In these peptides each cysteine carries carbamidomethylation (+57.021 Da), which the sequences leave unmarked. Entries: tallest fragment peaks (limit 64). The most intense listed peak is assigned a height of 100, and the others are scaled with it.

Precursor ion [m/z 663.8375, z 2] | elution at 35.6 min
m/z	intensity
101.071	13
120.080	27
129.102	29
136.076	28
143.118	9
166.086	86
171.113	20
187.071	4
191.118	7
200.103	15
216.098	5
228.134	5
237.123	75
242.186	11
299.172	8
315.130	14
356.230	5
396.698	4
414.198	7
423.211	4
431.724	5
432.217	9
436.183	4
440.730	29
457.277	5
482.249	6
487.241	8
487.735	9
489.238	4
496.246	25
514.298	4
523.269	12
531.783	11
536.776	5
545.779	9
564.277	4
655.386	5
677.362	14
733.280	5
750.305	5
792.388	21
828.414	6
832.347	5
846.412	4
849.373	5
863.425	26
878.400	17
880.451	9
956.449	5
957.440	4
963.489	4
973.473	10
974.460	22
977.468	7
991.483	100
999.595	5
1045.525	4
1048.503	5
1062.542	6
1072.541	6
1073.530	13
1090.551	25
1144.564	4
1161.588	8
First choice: LKNTGYDAQVAF (very high, 98%)
Mods: none | Monoisotopic mass: 1325.6616 Da | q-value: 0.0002 | Precursor neutral mass: 1325.660 Da | Peptide ends: one end was not made by the enzyme | Residues the ladder does not order: L1-K2
Peak identities:
| m/z | ion |
|---|---|
| 991.483 | b9 |
| 166.086 | y1 |
| 237.123 | y2 |
| 136.076 | Y immonium |
| 120.080 | F immonium |
| 863.425 | b8 |
| 1090.551 | b10 |
| 496.246 | b9++ |
| 974.460 | b9-NH3 |
| 792.388 | b7 |
| 171.113 | int(VA) |
| 200.103 | int(AQ) |
| 315.130 | int(DAQ) |
| 677.362 | b6 |
| 1073.530 | b10-NH3 |
| 101.071 | Q immonium |
| 242.186 | b2 |
| 973.473 | b9-H2O |
| 545.779 | b10++ |
| 432.217 | b8++ |
| 487.735 | b9-NH3++ |
| 143.118 | int(VA-CO) |
| 1161.588 | b11 |
| 487.241 | b9-H2O++ |
| 299.172 | int(AQV) |
| 414.198 | int(DAQV) |
| 1072.541 | b10-H2O |
| 457.277 | b4 |
| 216.098 | int(NT) |
| 228.134 | int(QV) |
| 536.776 | b10-H2O++ |
| 356.230 | b3 |
| 187.071 | int(DA) |
| 514.298 | b5 |
| 1144.564 | b11-NH3 |
| 436.183 | int(NTGY) |
| 963.489 | a9 |
| 423.211 | b8-H2O++ |
| 396.698 | b7++ |

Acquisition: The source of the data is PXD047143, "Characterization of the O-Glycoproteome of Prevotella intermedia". The sample under study is from Prevotella intermedia ATCC 25611 = DSM 20706. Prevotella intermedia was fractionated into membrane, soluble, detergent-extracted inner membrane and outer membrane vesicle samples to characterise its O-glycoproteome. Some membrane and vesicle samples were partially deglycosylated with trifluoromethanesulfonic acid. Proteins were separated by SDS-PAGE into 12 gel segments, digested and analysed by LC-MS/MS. The digest was prepared with trypsin. Mass spectrometer: Orbitrap Fusion Lumos.